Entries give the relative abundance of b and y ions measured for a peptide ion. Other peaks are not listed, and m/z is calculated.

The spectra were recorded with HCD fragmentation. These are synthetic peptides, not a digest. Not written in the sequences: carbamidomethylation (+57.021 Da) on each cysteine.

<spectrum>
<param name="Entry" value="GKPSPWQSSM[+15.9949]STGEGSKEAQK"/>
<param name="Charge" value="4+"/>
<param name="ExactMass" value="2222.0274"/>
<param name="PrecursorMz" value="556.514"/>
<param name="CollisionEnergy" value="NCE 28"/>
<msms>
  <ion mz="147.1128" intensity="156" label="y1"/>
  <ion mz="186.1237" intensity="489" label="b2"/>
  <ion mz="283.1765" intensity="67" label="b3"/>
  <ion mz="327.1739" intensity="89" label="b6^2"/>
  <ion mz="346.2085" intensity="67" label="y3"/>
  <ion mz="370.2085" intensity="89" label="b4"/>
  <ion mz="374.2034" intensity="89" label="y7^2"/>
  <ion mz="391.2032" intensity="89" label="b7^2"/>
  <ion mz="452.5417" intensity="89" label="y13^3"/>
  <ion mz="475.2511" intensity="44" label="y4"/>
  <ion mz="481.5524" intensity="89" label="y14^3"/>
  <ion mz="517.7593" intensity="133" label="y10^2"/>
  <ion mz="551.7529" intensity="89" label="b10^2"/>
  <ion mz="561.2753" intensity="533" label="y11^2"/>
  <ion mz="595.2690" intensity="44" label="b11^2"/>
  <ion mz="618.6160" intensity="355" label="y17^3"/>
  <ion mz="634.7930" intensity="355" label="y12^2"/>
  <ion mz="653.3406" intensity="200" label="b6"/>
  <ion mz="674.3035" intensity="178" label="b13^2"/>
  <ion mz="678.3090" intensity="444" label="y13^2"/>
  <ion mz="679.9776" intensity="156" label="y19^3"/>
  <ion mz="721.8250" intensity="1000" label="y14^2"/>
  <ion mz="781.3992" intensity="111" label="b7"/>
  <ion mz="785.8543" intensity="222" label="y15^2"/>
  <ion mz="868.4312" intensity="67" label="b8"/>
  <ion mz="876.4421" intensity="44" label="y8"/>
  <ion mz="927.4203" intensity="111" label="y17^2"/>
  <ion mz="933.4636" intensity="111" label="y9"/>
  <ion mz="1034.5112" intensity="44" label="y10"/>
  <ion mz="1121.5433" intensity="44" label="y11"/>
</msms>
</spectrum>

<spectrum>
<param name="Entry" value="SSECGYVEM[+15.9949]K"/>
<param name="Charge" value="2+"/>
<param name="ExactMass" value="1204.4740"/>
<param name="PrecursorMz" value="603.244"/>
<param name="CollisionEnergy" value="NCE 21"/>
<msms>
  <ion mz="147.1128" intensity="160" label="y1"/>
  <ion mz="175.0713" intensity="350" label="b2"/>
  <ion mz="294.1482" intensity="300" label="y2"/>
  <ion mz="304.1139" intensity="240" label="b3"/>
  <ion mz="423.1908" intensity="670" label="y3"/>
  <ion mz="451.6910" intensity="240" label="y7^2"/>
  <ion mz="464.1446" intensity="370" label="b4"/>
  <ion mz="516.2123" intensity="950" label="y8^2"/>
  <ion mz="521.1660" intensity="100" label="b5"/>
  <ion mz="522.2592" intensity="670" label="y4"/>
  <ion mz="559.7283" intensity="310" label="y9^2"/>
  <ion mz="684.2294" intensity="230" label="b6"/>
  <ion mz="685.3225" intensity="240" label="y5"/>
  <ion mz="742.3440" intensity="1000" label="y6"/>
  <ion mz="783.2978" intensity="250" label="b7"/>
  <ion mz="902.3746" intensity="970" label="y7"/>
  <ion mz="912.3404" intensity="100" label="b8"/>
  <ion mz="1031.4172" intensity="360" label="y8"/>
  <ion mz="1059.3757" intensity="100" label="b9"/>
  <ion mz="1118.4492" intensity="20" label="y9"/>
</msms>
</spectrum>

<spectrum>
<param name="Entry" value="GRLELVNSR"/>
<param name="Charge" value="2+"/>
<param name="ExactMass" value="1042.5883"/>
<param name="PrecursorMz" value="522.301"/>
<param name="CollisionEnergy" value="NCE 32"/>
<msms>
  <ion mz="175.1190" intensity="400" label="y1"/>
  <ion mz="214.1299" intensity="230" label="b2"/>
  <ion mz="262.1510" intensity="110" label="y2"/>
  <ion mz="327.2139" intensity="60" label="b3"/>
  <ion mz="376.1939" intensity="310" label="y3"/>
  <ion mz="456.2565" intensity="410" label="b4"/>
  <ion mz="475.2623" intensity="610" label="y4"/>
  <ion mz="569.3406" intensity="440" label="b5"/>
  <ion mz="588.3464" intensity="800" label="y5"/>
  <ion mz="668.4090" intensity="590" label="b6"/>
  <ion mz="717.3890" intensity="760" label="y6"/>
  <ion mz="782.4519" intensity="490" label="b7"/>
  <ion mz="830.4730" intensity="1000" label="y7"/>
  <ion mz="869.4839" intensity="200" label="b8"/>
</msms>
</spectrum>

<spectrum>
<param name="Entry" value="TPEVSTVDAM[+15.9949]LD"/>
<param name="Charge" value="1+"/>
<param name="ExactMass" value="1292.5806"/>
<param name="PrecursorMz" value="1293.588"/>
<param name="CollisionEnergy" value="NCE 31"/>
<msms>
  <ion mz="199.1077" intensity="330" label="b2"/>
  <ion mz="328.1503" intensity="980" label="b3"/>
  <ion mz="394.1642" intensity="270" label="y3"/>
  <ion mz="427.2187" intensity="1000" label="b4"/>
  <ion mz="514.2507" intensity="490" label="b5"/>
  <ion mz="615.2985" intensity="400" label="b6"/>
  <ion mz="714.3668" intensity="340" label="b7"/>
  <ion mz="829.3938" intensity="730" label="b8"/>
  <ion mz="900.4309" intensity="350" label="b9"/>
  <ion mz="1047.4663" intensity="130" label="b10"/>
</msms>
</spectrum>

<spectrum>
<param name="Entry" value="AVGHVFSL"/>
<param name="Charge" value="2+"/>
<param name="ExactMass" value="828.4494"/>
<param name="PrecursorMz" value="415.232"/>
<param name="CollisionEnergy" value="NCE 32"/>
<msms>
  <ion mz="110.0706" intensity="190" label="imm H"/>
  <ion mz="132.1019" intensity="1000" label="y1"/>
  <ion mz="171.1128" intensity="160" label="b2"/>
  <ion mz="219.1339" intensity="580" label="y2"/>
  <ion mz="365.1932" intensity="640" label="b4"/>
  <ion mz="464.2616" intensity="530" label="b5"/>
  <ion mz="465.2708" intensity="100" label="y4"/>
  <ion mz="602.3297" intensity="40" label="y5"/>
  <ion mz="611.3300" intensity="240" label="b6"/>
  <ion mz="659.3511" intensity="140" label="y6"/>
  <ion mz="698.3621" intensity="130" label="b7"/>
  <ion mz="758.4196" intensity="50" label="y7"/>
</msms>
</spectrum>

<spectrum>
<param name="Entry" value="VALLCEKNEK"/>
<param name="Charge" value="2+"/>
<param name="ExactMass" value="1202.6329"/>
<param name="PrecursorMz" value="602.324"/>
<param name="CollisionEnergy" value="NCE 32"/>
<msms>
  <ion mz="147.1128" intensity="461" label="y1"/>
  <ion mz="171.1128" intensity="692" label="b2"/>
  <ion mz="276.1554" intensity="77" label="y2"/>
  <ion mz="284.1969" intensity="564" label="b3"/>
  <ion mz="390.1983" intensity="154" label="y3"/>
  <ion mz="404.1869" intensity="128" label="y6^2"/>
  <ion mz="460.7289" intensity="385" label="y7^2"/>
  <ion mz="517.2710" intensity="667" label="y8^2"/>
  <ion mz="518.2933" intensity="179" label="y4"/>
  <ion mz="552.7896" intensity="539" label="y9^2"/>
  <ion mz="647.3359" intensity="231" label="y5"/>
  <ion mz="807.3665" intensity="1000" label="y6"/>
  <ion mz="920.4506" intensity="795" label="y7"/>
  <ion mz="928.4921" intensity="51" label="b8"/>
  <ion mz="1033.5347" intensity="410" label="y8"/>
  <ion mz="1057.5347" intensity="103" label="b9"/>
  <ion mz="1104.5718" intensity="103" label="y9"/>
</msms>
</spectrum>

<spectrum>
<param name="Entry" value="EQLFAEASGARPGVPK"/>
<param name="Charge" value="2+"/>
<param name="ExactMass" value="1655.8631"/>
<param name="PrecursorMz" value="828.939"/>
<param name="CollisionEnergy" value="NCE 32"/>
<msms>
  <ion mz="147.1128" intensity="290" label="y1"/>
  <ion mz="244.1656" intensity="720" label="y2"/>
  <ion mz="258.1085" intensity="880" label="b2"/>
  <ion mz="371.1925" intensity="510" label="b3"/>
  <ion mz="497.3082" intensity="210" label="y5"/>
  <ion mz="518.2609" intensity="70" label="b4"/>
  <ion mz="589.2980" intensity="100" label="b5"/>
  <ion mz="629.3148" intensity="50" label="b12^2"/>
  <ion mz="643.8462" intensity="140" label="y13^2"/>
  <ion mz="653.4093" intensity="100" label="y6"/>
  <ion mz="700.3882" intensity="230" label="y14^2"/>
  <ion mz="764.4175" intensity="60" label="y15^2"/>
  <ion mz="781.4679" intensity="310" label="y8"/>
  <ion mz="868.4999" intensity="630" label="y9"/>
  <ion mz="939.5370" intensity="790" label="y10"/>
  <ion mz="1068.5796" intensity="700" label="y11"/>
  <ion mz="1139.6167" intensity="1000" label="y12"/>
  <ion mz="1160.5695" intensity="90" label="b11"/>
  <ion mz="1286.6852" intensity="780" label="y13"/>
  <ion mz="1399.7692" intensity="340" label="y14"/>
  <ion mz="1413.7122" intensity="310" label="b14"/>
</msms>
</spectrum>

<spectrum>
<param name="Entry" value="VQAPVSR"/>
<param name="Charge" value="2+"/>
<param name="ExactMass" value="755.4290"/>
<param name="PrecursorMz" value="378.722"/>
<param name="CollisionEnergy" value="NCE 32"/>
<msms>
  <ion mz="175.1190" intensity="100" label="y1"/>
  <ion mz="228.1343" intensity="380" label="b2"/>
  <ion mz="229.6397" intensity="200" label="y4^2"/>
  <ion mz="262.1510" intensity="60" label="y2"/>
  <ion mz="299.1714" intensity="50" label="b3"/>
  <ion mz="361.2194" intensity="50" label="y3"/>
  <ion mz="458.2722" intensity="580" label="y4"/>
  <ion mz="529.3093" intensity="1000" label="y5"/>
  <ion mz="657.3679" intensity="170" label="y6"/>
</msms>
</spectrum>

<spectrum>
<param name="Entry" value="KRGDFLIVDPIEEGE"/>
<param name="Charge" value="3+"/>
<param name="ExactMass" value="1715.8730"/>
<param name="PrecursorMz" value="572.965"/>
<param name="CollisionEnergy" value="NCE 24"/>
<msms>
  <ion mz="148.0604" intensity="570" label="y1"/>
  <ion mz="205.0819" intensity="900" label="y2"/>
  <ion mz="334.1245" intensity="220" label="y3"/>
  <ion mz="359.2057" intensity="60" label="b6^2"/>
  <ion mz="415.7478" intensity="120" label="b7^2"/>
  <ion mz="457.2518" intensity="20" label="b4"/>
  <ion mz="463.1671" intensity="110" label="y4"/>
  <ion mz="465.2820" intensity="90" label="b8^2"/>
  <ion mz="522.7955" intensity="280" label="b9^2"/>
  <ion mz="571.3218" intensity="230" label="b10^2"/>
  <ion mz="627.8639" intensity="640" label="b11^2"/>
  <ion mz="673.3039" intensity="50" label="y6"/>
  <ion mz="692.3852" intensity="1000" label="b12^2"/>
  <ion mz="717.4042" intensity="50" label="b6"/>
  <ion mz="756.9065" intensity="950" label="b13^2"/>
  <ion mz="785.4172" intensity="440" label="b14^2"/>
  <ion mz="788.3309" intensity="40" label="y7"/>
  <ion mz="830.4883" intensity="50" label="b7"/>
  <ion mz="887.3993" intensity="10" label="y8"/>
  <ion mz="929.5567" intensity="50" label="b8"/>
  <ion mz="1044.5836" intensity="150" label="b9"/>
</msms>
</spectrum>

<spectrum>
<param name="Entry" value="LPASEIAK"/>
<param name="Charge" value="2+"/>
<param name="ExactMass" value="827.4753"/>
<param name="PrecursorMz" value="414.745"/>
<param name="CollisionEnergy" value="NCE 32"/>
<msms>
  <ion mz="147.1128" intensity="120" label="y1"/>
  <ion mz="211.1441" intensity="40" label="b2"/>
  <ion mz="218.1499" intensity="130" label="y2"/>
  <ion mz="331.2340" intensity="90" label="y3"/>
  <ion mz="358.2029" intensity="1000" label="y7^2"/>
  <ion mz="460.2766" intensity="30" label="y4"/>
  <ion mz="498.2558" intensity="130" label="b5"/>
  <ion mz="547.3086" intensity="310" label="y5"/>
  <ion mz="618.3457" intensity="610" label="y6"/>
  <ion mz="715.3985" intensity="360" label="y7"/>
</msms>
</spectrum>

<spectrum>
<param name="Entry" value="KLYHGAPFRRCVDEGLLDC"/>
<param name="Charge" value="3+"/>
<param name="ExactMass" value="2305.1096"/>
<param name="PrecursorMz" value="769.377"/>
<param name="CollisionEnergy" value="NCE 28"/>
<msms>
  <ion mz="179.0485" intensity="1000" label="y1"/>
  <ion mz="242.1863" intensity="90" label="b2"/>
  <ion mz="294.0754" intensity="720" label="y2"/>
  <ion mz="405.2496" intensity="160" label="b3"/>
  <ion mz="407.1595" intensity="110" label="y3"/>
  <ion mz="542.3085" intensity="140" label="b4"/>
  <ion mz="670.3671" intensity="20" label="b6"/>
  <ion mz="706.3076" intensity="50" label="y6"/>
  <ion mz="743.3984" intensity="20" label="b12^2"/>
  <ion mz="770.3558" intensity="60" label="y12^2"/>
  <ion mz="800.9119" intensity="450" label="b13^2"/>
  <ion mz="818.8821" intensity="50" label="y13^2"/>
  <ion mz="854.4007" intensity="50" label="y14^2"/>
  <ion mz="865.4332" intensity="90" label="b14^2"/>
  <ion mz="882.9114" intensity="530" label="y15^2"/>
  <ion mz="893.9439" intensity="70" label="b15^2"/>
  <ion mz="950.4860" intensity="280" label="b16^2"/>
  <ion mz="951.4409" intensity="540" label="y16^2"/>
  <ion mz="1007.0280" intensity="350" label="b17^2"/>
  <ion mz="1032.9725" intensity="630" label="y17^2"/>
  <ion mz="1064.5415" intensity="470" label="b18^2"/>
  <ion mz="1089.5146" intensity="310" label="y18^2"/>
</msms>
</spectrum>